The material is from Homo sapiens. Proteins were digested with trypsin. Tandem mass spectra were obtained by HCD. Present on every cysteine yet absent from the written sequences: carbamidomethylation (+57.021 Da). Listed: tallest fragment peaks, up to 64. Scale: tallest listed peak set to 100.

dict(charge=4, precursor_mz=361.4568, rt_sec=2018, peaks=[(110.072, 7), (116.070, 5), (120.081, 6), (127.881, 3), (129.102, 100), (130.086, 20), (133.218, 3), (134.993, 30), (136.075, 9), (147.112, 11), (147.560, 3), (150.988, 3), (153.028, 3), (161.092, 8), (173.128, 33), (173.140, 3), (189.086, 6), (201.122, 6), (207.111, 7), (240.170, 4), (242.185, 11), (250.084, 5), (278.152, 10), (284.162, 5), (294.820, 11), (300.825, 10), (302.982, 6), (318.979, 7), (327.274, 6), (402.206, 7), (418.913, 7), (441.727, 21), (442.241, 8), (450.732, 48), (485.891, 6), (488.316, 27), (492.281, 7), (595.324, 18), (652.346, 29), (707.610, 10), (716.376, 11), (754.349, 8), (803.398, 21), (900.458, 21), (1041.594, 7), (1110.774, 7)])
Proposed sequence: TSIKIPSSHTLMK [firm, 99%]
Modifications: none; Chemical formula: C63H111N17O19S; Mass error: +1.3 ppm; Intensity explained: 53%; Protein match: Tumor necrosis factor ligand superfamily member 11 (TNFSF11, O14788); Measured neutral mass: 1441.798 Da
Annotated peaks:
y1 147.11
y2 278.15
y4 492.28
y6 716.38
y7 803.40
y7^2 402.21
y8 900.46
y8^2 450.73
y8^3 300.83
y11^3 418.91
b2 189.09
y1-H2O 129.10
y1-NH3 130.09
y8-H2O^2 441.73
b3-H2O 284.16
a2 161.09
imm H 110.07